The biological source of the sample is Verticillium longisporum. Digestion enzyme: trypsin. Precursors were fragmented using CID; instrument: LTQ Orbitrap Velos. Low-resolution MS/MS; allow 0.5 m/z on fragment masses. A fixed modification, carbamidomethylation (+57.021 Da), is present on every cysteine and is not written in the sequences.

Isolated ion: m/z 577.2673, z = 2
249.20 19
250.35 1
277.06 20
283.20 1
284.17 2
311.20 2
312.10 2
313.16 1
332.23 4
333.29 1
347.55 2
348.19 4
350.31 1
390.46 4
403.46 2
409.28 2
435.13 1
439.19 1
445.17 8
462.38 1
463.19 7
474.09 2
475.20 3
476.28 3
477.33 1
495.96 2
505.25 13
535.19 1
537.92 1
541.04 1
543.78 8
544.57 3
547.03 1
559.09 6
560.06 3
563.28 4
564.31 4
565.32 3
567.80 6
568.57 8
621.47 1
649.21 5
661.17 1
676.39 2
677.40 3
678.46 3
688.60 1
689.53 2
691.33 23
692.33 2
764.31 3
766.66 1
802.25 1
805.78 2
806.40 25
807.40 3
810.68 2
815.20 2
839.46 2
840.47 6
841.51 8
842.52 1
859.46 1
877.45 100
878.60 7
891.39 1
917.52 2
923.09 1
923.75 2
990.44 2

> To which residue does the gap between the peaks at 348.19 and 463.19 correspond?
Between the peaks lies a gap of 115.00, matching aspartate (D), for which the residue mass is 115.03.

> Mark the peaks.
* 505.25 = y4
* 691.33 = y5 +W
* 806.40 = y6 +D
* 877.45 = y7 +A
* 277.06 = b2 +YL
* 348.19 = b3 +A
* 463.19 = b4 +D
* 649.21 = b5 +W
* 764.31 = b6 +D
* 445.17 = b4-H2O
* 249.20 = a2
* 692.33 = y5 iso1
* 807.40 = y6 iso1
* 878.60 = y7 iso1

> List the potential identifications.
YLADWDNTR (99%)